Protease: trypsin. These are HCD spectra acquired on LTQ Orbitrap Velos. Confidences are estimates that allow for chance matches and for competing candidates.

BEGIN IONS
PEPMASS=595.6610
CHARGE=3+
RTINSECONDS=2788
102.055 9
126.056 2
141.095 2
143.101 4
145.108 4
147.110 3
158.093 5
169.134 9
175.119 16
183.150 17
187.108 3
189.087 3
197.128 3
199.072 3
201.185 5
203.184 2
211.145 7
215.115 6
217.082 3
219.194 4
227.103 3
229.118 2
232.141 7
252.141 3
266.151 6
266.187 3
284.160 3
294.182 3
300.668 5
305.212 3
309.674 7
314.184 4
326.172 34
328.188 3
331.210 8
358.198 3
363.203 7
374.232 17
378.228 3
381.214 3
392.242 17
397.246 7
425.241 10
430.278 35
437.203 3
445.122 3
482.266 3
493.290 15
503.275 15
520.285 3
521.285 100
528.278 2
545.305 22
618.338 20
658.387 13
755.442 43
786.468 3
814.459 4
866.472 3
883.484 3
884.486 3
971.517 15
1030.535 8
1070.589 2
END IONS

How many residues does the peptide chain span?
It contains 14 residues.

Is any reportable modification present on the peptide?
Yes, it has an iTRAQ 8-plex tag on the N-terminus.

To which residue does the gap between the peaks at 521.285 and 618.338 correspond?
The step is 97.053; proline (P) has residue mass 97.053 and matches it.

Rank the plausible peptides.
(itraq8)-SEPPVSEPLDVVGR, probability 99%

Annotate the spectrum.
175.119: y1 +R
232.141: y2 +G
331.210: y3 +V
430.278: y4 +V
545.305: y5 +D
658.387: y6 +L
755.442: y7 +P
378.228: y7++
884.486: y8 +E
971.517: y9 +S
1070.589: y10 +V
392.242: b1 +(itraq8)-S
521.285: b2 +E
618.338: b3 +P
814.459: b5 +PV
1030.535: b7 +SE
158.093: y1-NH3
215.115: y2-NH3
314.184: y3-NH3
528.278: y5-NH3
866.472: y8-H2O
503.275: b2-H2O
883.484: b6-H2O
493.290: a2
786.468: a5
169.134: int(PV-CO)
183.150: int(PL-CO)
187.108: int(VS)
189.087: int(SE-CO)
197.128: int(PV)
199.072: int(SE-H2O)
211.145: int(PL)
217.082: int(SE)
227.103: int(EP)
229.118: int(LD)
266.151: int(PVS-H2O)
284.160: int(PVS)
294.182: int(PPV)
326.172: int(PLD)
328.188: int(LDV)
381.214: int(PPVS)
425.241: int(PLDV)
102.055: E immonium
305.212: cleaved tag

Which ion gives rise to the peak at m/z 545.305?
The peak at m/z 545.305 belongs to y5, i.e. the last 5 residues (DVVGR), charge 1+.